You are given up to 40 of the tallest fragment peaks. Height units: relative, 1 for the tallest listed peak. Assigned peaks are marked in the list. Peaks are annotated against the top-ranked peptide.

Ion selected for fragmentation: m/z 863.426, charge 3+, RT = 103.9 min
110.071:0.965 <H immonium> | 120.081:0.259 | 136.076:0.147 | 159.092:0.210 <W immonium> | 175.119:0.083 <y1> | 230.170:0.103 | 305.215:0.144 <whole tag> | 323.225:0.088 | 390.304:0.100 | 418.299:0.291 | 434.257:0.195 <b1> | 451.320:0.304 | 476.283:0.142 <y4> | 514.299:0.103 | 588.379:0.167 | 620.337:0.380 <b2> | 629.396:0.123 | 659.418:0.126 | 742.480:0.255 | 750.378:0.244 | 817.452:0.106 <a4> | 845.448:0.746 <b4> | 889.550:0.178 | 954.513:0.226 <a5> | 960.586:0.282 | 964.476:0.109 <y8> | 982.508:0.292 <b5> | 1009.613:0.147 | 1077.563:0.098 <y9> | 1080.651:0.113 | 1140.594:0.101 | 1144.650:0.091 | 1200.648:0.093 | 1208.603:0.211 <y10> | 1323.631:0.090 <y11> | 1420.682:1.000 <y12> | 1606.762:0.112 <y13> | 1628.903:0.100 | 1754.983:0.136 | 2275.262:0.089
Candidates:
* [TMTpro]-EWPQHWPDMLMELDTLSR [99%]
PTMs: a TMTpro tag on the N-terminus | Bonds covered: 11 of 17 | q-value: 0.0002 | Precursor neutral mass: 2587.256 Da | Order not shown by the fragments: P3-Q4, M11-D14, T15-S17

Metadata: Organism of origin: Rattus norvegicus. Recorded for this sample: material: hippocampus; time: young adult (8 weeks old at start); tmt mix: ethanol gavage and water gavage rats; fraction: 2. The proteins were cleaved with trypsin. MS used: Q Exactive HF.